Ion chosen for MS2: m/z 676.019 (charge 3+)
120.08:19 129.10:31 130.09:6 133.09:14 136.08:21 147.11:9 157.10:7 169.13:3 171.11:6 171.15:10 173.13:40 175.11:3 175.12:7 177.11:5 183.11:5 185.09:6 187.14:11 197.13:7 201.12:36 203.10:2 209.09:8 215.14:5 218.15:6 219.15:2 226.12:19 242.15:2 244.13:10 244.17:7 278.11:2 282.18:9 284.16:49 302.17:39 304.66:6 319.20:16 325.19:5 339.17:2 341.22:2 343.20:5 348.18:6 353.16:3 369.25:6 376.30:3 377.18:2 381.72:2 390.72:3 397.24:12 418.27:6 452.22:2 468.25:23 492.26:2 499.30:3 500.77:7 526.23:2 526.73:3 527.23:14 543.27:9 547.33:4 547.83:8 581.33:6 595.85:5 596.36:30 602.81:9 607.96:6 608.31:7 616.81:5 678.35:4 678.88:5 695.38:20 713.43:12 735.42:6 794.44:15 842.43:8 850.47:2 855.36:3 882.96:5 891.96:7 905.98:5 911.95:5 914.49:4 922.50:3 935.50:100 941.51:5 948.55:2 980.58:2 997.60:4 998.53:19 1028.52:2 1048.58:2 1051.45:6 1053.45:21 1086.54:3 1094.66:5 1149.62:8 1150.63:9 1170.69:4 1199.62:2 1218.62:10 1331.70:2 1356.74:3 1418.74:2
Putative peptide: DKVAGHSLGYGFVNYVTAK (99%)
Modified residues: none; Formula: C93H140N24O27; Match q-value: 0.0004; Residues the ladder does not order: D1-K2, A4-H6, G9-Y10
Peak annotations:
  147.11 y1
  218.15 y2
  319.20 y3
  418.27 y4
  581.33 y5
  695.38 y6
  794.44 y7
  941.51 y8
  998.53 y9
  1218.62 y11
  1418.74 y13
  842.43 y16++
  891.96 y17++
  244.13 b2
  343.20 b3
  304.66 b6++
  348.18 b7++
  1028.52 b10
  543.27 b11++
  616.81 b12++
  129.10 y1-H2O
  130.09 y1-NH3
  201.12 y2-NH3
  302.17 y3-NH3
  678.35 y6-NH3
  882.96 y17-H2O++
  226.12 b2-H2O
  325.19 b3-H2O
  339.17 b7-H2O++
  278.11 GYG internal
  353.16 AGHS internal
  377.18 VNY internal
  120.08 Imm-F
  136.08 Imm-Y

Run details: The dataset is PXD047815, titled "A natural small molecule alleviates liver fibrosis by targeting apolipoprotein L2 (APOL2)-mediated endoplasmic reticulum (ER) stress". Taxonomy: Homo sapiens. Conditions of this sample: strain: LX-2; material: cell lysate; treatment: TGF-β1. Proteins were digested with trypsin. For these measurements the instrument was Q Exactive and fragmentation was done by HCD.